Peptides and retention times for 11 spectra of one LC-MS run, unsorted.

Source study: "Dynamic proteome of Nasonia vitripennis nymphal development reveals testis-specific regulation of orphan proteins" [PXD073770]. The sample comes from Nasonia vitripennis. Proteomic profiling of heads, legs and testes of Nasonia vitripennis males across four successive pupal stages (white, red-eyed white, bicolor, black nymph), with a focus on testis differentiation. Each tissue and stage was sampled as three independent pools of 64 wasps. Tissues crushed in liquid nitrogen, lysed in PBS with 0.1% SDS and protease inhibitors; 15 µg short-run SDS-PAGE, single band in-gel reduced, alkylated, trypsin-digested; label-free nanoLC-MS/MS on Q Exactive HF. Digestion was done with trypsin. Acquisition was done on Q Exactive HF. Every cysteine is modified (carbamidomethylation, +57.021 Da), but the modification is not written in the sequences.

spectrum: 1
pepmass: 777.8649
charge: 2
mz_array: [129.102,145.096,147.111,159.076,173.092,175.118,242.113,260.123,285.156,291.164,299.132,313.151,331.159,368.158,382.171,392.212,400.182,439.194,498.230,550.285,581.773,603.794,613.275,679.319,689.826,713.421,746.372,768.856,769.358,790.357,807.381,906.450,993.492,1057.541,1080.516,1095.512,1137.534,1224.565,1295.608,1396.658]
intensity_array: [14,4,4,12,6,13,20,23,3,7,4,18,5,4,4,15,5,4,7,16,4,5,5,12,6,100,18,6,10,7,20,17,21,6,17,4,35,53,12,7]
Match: SATASGSSVQESATGSK - near certain
Interpreted peaks:
m/z 1224.565: y13
m/z 1137.534: y12
m/z 260.123: b3
m/z 993.492: y10
m/z 807.381: y8
m/z 242.113: b3-H2O
m/z 313.151: b4-H2O
m/z 1080.516: y11
m/z 906.450: y9
m/z 550.285: y6
m/z 392.212: y4
m/z 129.102: y1-H2O
m/z 679.319: y7
m/z 1295.608: y14
m/z 159.076: b2
m/z 769.358: p-NH3 2+
m/z 291.164: y3
m/z 1396.658: y15
m/z 790.357: y8-NH3
m/z 689.826: y15-H2O 2+
m/z 768.856: p-H2O 2+
m/z 173.092: int(AT)
m/z 331.159: b4
m/z 400.182: b5-H2O
m/z 145.096: int(AT-CO)
m/z 147.111: y1
Elution time: 14.8 minutes

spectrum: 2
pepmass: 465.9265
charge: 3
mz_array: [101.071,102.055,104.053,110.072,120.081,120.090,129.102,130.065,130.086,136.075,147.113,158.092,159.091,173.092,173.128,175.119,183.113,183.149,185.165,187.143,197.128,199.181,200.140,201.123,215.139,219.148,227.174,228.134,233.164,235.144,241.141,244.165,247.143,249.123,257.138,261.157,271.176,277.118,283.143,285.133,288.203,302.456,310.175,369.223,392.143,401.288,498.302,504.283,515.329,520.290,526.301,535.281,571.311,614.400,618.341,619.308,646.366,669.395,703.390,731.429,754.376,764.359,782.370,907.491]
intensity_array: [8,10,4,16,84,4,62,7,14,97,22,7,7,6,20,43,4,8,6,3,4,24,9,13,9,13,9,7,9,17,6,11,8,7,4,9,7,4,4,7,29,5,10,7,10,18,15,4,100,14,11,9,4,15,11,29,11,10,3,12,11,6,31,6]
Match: KVFEDYVNILR - near certain
Interpreted peaks:
m/z 515.329: y4
m/z 136.075: imm(Y)
m/z 120.081: imm(F)
m/z 175.119: y1
m/z 782.370: b6
m/z 288.203: y2
m/z 619.308: b5
m/z 199.181: int(IL-CO)
m/z 401.288: y3
m/z 498.302: y4-NH3
m/z 614.400: y5
m/z 219.148: int(VF-CO)
m/z 754.376: a6
m/z 392.143: int(FED)
m/z 102.055: imm(E)
m/z 227.174: int(IL)
m/z 200.140: int(NI-CO)
m/z 247.143: int(VF)
m/z 228.134: int(NI)
m/z 271.176: y2-NH3
m/z 249.123: int(FE-CO)
m/z 158.092: y1-NH3
m/z 764.359: b6-H2O
m/z 277.118: int(FE)
m/z 504.283: b4
Elution time: 65.6 minutes

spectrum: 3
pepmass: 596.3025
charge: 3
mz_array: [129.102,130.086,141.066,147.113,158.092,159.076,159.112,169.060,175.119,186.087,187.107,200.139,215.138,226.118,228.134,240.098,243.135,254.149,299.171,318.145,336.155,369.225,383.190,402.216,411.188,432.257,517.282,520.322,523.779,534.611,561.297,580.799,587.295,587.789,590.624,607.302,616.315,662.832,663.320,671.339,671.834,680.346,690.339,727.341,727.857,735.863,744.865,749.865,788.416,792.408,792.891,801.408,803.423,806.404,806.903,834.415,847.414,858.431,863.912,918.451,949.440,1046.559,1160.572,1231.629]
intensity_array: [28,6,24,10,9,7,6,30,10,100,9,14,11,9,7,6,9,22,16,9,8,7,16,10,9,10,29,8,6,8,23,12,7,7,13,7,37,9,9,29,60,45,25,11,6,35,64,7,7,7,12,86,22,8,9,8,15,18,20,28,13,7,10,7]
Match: ANLEQANKDLEEREK - near certain
Interpreted peaks:
m/z 186.087: b2
m/z 801.408: y13 2+
m/z 744.865: y12 2+
m/z 671.834: y11-NH3 2+
m/z 680.346: y11 2+
m/z 616.315: y10 2+
m/z 735.863: y12-H2O 2+
m/z 169.060: b2-NH3
m/z 671.339: y11-H2O 2+
m/z 129.102: y1-H2O
m/z 918.451: y7
m/z 690.339: y5
m/z 561.297: y4
m/z 803.423: y6
m/z 858.431: y14 2+
m/z 299.171: b3
m/z 200.139: int(NL-CO)
m/z 590.624: p-NH3 3+
m/z 792.891: y13-NH3 2+
m/z 580.799: y9 2+
m/z 215.138: int(LE-CO)
m/z 147.113: y1
m/z 402.216: y6 2+
m/z 432.257: y3
m/z 411.188: b4-NH3
m/z 158.092: a2
m/z 243.135: int(LE)
m/z 534.611: y13 3+
m/z 792.408: y13-H2O 2+
m/z 1231.629: y10
m/z 228.134: int(NL)
m/z 523.779: y8 2+
m/z 130.086: y1-NH3
Elution time: 23.9 minutes

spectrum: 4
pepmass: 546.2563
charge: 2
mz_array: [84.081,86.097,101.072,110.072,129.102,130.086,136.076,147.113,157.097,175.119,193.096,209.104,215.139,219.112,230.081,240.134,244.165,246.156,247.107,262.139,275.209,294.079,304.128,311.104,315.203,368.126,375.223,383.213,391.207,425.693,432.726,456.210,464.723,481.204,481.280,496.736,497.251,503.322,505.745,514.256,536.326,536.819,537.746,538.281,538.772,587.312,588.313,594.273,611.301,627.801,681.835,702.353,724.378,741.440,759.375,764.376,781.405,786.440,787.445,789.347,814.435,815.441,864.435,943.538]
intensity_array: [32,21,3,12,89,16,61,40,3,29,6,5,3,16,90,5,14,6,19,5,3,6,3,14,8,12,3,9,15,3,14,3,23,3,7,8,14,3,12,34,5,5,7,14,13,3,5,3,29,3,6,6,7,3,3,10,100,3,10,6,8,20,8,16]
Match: YM[Oxidation]GLNNHAR - near certain
Interpreted peaks:
m/z 781.405: y7
m/z 136.076: imm(Y)
m/z 514.256: p-CH4SO 2+
m/z 175.119: y1
m/z 611.301: y5
m/z 464.723: y8 2+
m/z 86.097: imm(L/I)
m/z 247.107: b2-CH4SO
m/z 391.207: y7 2+
m/z 432.726: y8-CH4SO 2+
m/z 311.104: b2
m/z 497.251: y4
m/z 110.072: imm(H)
m/z 368.126: b3
m/z 764.376: y7-NH3
m/z 383.213: y3
m/z 864.435: y8-CH4SO
m/z 724.378: y6
m/z 537.746: p-NH3 2+
m/z 246.156: y2
m/z 304.128: b3-CH4SO
m/z 456.210: y8-NH3 2+
m/z 594.273: y5-NH3
m/z 481.204: b4
Elution time: 12.9 minutes

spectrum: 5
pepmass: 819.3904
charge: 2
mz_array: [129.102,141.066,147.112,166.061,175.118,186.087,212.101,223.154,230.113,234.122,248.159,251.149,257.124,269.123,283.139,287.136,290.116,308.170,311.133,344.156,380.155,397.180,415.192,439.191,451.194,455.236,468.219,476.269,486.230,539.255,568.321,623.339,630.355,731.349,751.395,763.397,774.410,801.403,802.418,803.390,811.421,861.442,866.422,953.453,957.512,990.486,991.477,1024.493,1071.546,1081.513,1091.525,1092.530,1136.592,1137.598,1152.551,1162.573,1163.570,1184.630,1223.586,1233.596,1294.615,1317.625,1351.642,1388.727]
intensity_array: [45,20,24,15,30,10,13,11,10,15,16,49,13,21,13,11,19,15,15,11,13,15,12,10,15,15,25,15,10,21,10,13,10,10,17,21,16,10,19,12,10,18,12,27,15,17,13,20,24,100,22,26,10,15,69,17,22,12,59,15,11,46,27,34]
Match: GTQGAAAGASDQFDITK - near certain
Interpreted peaks:
m/z 1081.513: y10
m/z 1152.551: y11
m/z 1223.586: y12
m/z 129.102: y1-H2O
m/z 953.453: y8
m/z 1351.642: y14
m/z 468.219: b6-H2O
m/z 147.112: y1
m/z 269.123: b3-H2O
m/z 539.255: b7-H2O
m/z 141.066: b2-H2O
m/z 1024.493: y9
m/z 751.395: y6
m/z 248.159: y2
m/z 397.180: b5-H2O
m/z 476.269: y4
m/z 212.101: int(TQ-H2O)
m/z 257.124: int(QGA)
m/z 623.339: y5
m/z 415.192: b5
m/z 866.422: y7
m/z 287.136: b3
m/z 344.156: b4
m/z 1294.615: y13
m/z 731.349: y15-H2O 2+
m/z 186.087: int(QG)
m/z 230.113: int(TQ)
m/z 486.230: b6
Likely interfering peptide: LHGFINGGNVNNAALK (2+), giving b2 251.149, b3 308.170, b4 455.236, b5 568.321, y6 630.355, y10 957.512, y11 1071.546, y12 1184.630, y14 1388.727
Elution time: 41.9 minutes

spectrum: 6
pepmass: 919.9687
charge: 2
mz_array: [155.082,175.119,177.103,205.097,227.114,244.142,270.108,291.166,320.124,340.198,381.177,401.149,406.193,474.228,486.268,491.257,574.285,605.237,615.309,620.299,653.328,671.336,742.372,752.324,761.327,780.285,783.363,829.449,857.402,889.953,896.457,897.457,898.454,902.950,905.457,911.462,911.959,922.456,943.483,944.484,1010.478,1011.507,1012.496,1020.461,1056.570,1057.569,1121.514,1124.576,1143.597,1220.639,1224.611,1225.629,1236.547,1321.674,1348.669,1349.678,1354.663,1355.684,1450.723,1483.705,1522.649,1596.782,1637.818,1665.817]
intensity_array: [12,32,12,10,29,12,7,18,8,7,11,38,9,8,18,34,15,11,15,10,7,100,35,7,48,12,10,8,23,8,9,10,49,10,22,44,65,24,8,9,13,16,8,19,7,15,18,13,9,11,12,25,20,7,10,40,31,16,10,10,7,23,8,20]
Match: SRLEETINLYETSQR - near certain
Interpreted peaks:
m/z 911.959: p-NH3 2+ 13C
m/z 911.462: p-NH3 2+
m/z 491.257: y4
m/z 175.119: y1
m/z 227.114: b2-NH3
m/z 486.268: b4
m/z 615.309: b5
m/z 1010.478: y8
m/z 244.142: b2
m/z 1224.611: y10
m/z 783.363: y6
m/z 897.457: y7 13C
m/z 620.299: y5
m/z 1348.669: b11
m/z 944.484: b8 13C
m/z 896.457: y7
m/z 943.483: b8
m/z 474.228: y4-NH3
m/z 829.449: b7
m/z 340.198: b3-NH3
m/z 1056.570: b9
Likely interfering peptide: GFDPGMDTYDAPPADGSK (2+), giving b2 205.097, y3 291.166, b3 320.124, y4 406.193, y6 574.285, b6 605.237, y7 671.336, y8 742.372, y9 857.402, y10 1020.461, y11 1121.514
Elution time: 53.3 minutes

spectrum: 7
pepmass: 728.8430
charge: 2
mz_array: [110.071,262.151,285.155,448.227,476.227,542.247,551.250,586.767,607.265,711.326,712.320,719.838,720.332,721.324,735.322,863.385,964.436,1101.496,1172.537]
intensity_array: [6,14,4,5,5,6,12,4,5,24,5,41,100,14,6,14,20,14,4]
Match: QGVAHTQQSEESR - near certain
Interpreted peaks:
m/z 720.332: p-NH3 2+
m/z 719.838: p-H2O 2+
m/z 964.436: y8
m/z 262.151: y2
m/z 1101.496: y9
m/z 863.385: y7
m/z 551.250: y9 2+
m/z 735.322: y6
m/z 542.247: y9-H2O 2+
m/z 110.071: imm(H)
m/z 476.227: b5-NH3
m/z 607.265: y5
m/z 586.767: y10 2+
m/z 1172.537: y10
m/z 285.155: b3
Elution time: 7.0 minutes

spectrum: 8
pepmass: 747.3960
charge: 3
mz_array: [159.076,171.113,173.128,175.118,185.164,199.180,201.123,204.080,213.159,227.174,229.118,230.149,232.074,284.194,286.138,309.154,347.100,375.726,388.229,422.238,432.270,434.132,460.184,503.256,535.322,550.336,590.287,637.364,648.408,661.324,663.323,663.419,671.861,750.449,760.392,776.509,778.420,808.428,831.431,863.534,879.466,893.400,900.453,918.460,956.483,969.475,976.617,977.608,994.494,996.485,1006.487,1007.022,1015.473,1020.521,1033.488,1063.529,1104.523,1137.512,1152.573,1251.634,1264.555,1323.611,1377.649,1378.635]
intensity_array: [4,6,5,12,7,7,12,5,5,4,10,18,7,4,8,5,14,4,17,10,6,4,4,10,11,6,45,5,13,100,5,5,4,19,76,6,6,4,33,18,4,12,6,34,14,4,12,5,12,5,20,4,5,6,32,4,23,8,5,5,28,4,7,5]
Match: VTKPPNILICADSAVASDNVR - near certain
Interpreted peaks:
m/z 661.324: y6
m/z 760.392: y7
m/z 590.287: y5
m/z 918.460: y9
m/z 831.431: y8
m/z 1033.488: y10
m/z 1264.555: y12
m/z 1104.523: y11
m/z 750.449: b7
m/z 863.534: b8
m/z 230.149: int(TK)
m/z 388.229: y3
m/z 347.100: int(CAD)
m/z 956.483: y18 2+
m/z 648.408: int(PPNILI)
m/z 976.617: b9
m/z 201.123: b2
m/z 175.118: y1
m/z 535.322: int(PPNIL)
m/z 422.238: int(PPNI)
m/z 503.256: y4
m/z 232.074: int(CA)
m/z 199.180: int(IL-CO)
m/z 1377.649: y13
m/z 171.113: int(AV)
m/z 432.270: b8 2+
m/z 900.453: y9-H2O
m/z 1020.521: y19 2+
m/z 204.080: int(CA-CO)
m/z 309.154: int(PPN)
m/z 173.128: a2
m/z 637.364: b6
m/z 1015.473: y10-H2O
m/z 375.726: b7 2+
m/z 227.174: int(IL)
m/z 460.184: int(ICAD)
m/z 159.076: int(SA)
m/z 434.132: int(CADS)
Elution time: 60.1 minutes

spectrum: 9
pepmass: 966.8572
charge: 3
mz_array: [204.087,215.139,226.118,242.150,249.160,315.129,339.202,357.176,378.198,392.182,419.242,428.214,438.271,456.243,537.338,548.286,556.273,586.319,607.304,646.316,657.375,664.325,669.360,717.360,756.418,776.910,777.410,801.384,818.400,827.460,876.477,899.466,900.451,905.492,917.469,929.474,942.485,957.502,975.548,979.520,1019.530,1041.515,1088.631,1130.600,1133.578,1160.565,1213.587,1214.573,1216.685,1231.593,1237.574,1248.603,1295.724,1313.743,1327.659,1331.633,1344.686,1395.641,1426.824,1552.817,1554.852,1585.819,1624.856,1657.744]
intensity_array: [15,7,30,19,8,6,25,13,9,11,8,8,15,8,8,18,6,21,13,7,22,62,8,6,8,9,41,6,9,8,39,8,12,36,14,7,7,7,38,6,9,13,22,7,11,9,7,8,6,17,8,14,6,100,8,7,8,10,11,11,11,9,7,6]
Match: LQDVFNTVGADAIQLPQIVVLGTQSSGK - near certain
Interpreted peaks:
m/z 1313.743: y13
m/z 664.325: y7
m/z 777.410: y8
m/z 876.477: y9
m/z 975.548: y10
m/z 226.118: int(PQ)
m/z 339.202: int(QLP)
m/z 657.375: y13 2+
m/z 1088.631: y11
m/z 242.150: b2
m/z 1231.593: b12
m/z 438.271: int(PQIV)
m/z 917.469: b8
m/z 357.176: b3
m/z 607.304: y6
m/z 900.451: b8-NH3
m/z 1426.824: y14
m/z 1160.565: b11
m/z 818.400: b7
m/z 1585.819: b15
m/z 378.198: y4
m/z 1214.573: b12-NH3
m/z 456.243: b4
m/z 1344.686: b13
m/z 537.338: int(PQIVV)
m/z 428.214: int(DAIQ)
m/z 899.466: b8-H2O
m/z 1327.659: b13-NH3
m/z 646.316: y7-H2O
m/z 1213.587: b12-H2O
m/z 801.384: b7-NH3
m/z 1216.685: y12
m/z 1295.724: y13-H2O
m/z 315.129: int(GADA)
m/z 717.360: b6
Elution time: 88.1 minutes

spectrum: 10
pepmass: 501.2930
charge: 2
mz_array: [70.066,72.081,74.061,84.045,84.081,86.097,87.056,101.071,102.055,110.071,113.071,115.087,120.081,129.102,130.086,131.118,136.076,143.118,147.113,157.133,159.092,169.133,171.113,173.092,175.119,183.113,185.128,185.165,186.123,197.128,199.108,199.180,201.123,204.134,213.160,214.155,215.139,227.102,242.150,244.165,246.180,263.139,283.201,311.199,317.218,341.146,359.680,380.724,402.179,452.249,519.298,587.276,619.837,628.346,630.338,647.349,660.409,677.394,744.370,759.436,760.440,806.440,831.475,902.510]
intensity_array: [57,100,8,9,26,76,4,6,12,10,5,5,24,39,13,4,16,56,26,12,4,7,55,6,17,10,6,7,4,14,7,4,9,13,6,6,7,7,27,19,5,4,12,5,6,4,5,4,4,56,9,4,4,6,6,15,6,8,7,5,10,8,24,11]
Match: VAALQCLVK - near certain
Interpreted peaks:
m/z 72.081: imm(V)
m/z 86.097: imm(L/I)
m/z 143.118: a2
m/z 171.113: b2
m/z 129.102: y1-H2O
m/z 242.150: b3
m/z 84.081: imm(K-NH3)
m/z 147.113: y1
m/z 831.475: y7
m/z 647.349: y5
m/z 130.086: y1-NH3
m/z 157.133: int(AL-CO)
m/z 902.510: y8
m/z 760.440: y6
m/z 84.045: imm(Q-NH3)
m/z 519.298: y4
m/z 185.165: int(LV-CO)
m/z 101.071: imm(Q)
m/z 185.128: int(AL)
m/z 213.160: int(LV)
m/z 214.155: a3
m/z 246.180: y2
m/z 402.179: int(LQC)
m/z 380.724: y6 2+
Elution time: 49.4 minutes

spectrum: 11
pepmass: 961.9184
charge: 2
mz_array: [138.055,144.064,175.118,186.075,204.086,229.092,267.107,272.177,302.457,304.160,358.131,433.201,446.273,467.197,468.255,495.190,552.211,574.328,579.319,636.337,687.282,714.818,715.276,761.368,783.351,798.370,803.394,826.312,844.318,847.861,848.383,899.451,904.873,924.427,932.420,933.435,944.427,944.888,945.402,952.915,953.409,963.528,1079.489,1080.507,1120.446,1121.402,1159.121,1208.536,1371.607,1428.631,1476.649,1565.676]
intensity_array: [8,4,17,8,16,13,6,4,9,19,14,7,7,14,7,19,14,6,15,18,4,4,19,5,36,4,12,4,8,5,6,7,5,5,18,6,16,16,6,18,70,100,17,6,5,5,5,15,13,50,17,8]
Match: NNEHGYEFEQNKEER - near certain
Interpreted peaks:
m/z 953.409: p-NH3 2+
m/z 1428.631: y11
m/z 783.351: y12 2+
m/z 495.190: b4
m/z 304.160: y2
m/z 715.276: b6
m/z 952.915: p-H2O 2+
m/z 1079.489: y8
m/z 175.118: y1
m/z 1208.536: y9
m/z 552.211: b5
m/z 358.131: b3
m/z 467.197: a4
m/z 229.092: b2
m/z 1371.607: y10
m/z 803.394: y6
m/z 844.318: b7
m/z 1565.676: y12
m/z 433.201: y3
m/z 267.107: int(EH)
m/z 847.861: y13 2+
m/z 826.312: b7-H2O
m/z 714.818: y11 2+
m/z 687.282: a6
Elution time: 18.2 minutes